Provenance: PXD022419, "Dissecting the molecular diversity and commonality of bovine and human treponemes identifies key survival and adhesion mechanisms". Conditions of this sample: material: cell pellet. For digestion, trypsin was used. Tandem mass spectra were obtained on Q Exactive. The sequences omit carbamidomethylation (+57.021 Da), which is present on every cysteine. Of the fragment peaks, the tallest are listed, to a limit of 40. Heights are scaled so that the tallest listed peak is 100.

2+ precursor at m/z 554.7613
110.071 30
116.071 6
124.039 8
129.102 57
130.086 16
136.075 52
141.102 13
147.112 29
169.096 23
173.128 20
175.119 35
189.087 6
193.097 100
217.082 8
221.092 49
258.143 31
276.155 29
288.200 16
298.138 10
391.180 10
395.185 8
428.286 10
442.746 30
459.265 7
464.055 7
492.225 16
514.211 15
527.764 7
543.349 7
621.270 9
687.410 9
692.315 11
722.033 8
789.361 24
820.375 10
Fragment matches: y1-H2O 129.102 | y1-NH3 130.086 | immonium Y 136.075 | internal-PA-CO 141.102 | y1 147.112 | internal-PA 169.096 | internal-TN(deam)-CO 189.087 | a2 193.097 | internal-TN(deam) 217.082 | b2 221.092 | y2-H2O 258.143 | y2 276.155 | internal-PAE 298.138 | y3 391.180 | y7++ 395.185 | y4 492.225 | internal-PAETN(deam) 514.211 | y5 621.270 | y6 692.315 | y7 789.361
Proposed sequence: GYVPAETN(deam)EK
ID confidence: 0.99
Modified residues: deamidation on N8
Theoretical neutral mass: 1107.5084 Da
Share of listed intensity explained: 71%
Bonds covered: 8 of 9
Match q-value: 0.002
Source protein: DNA-directed RNA polymerase subunit alpha (rpoA, A0AA87THD9)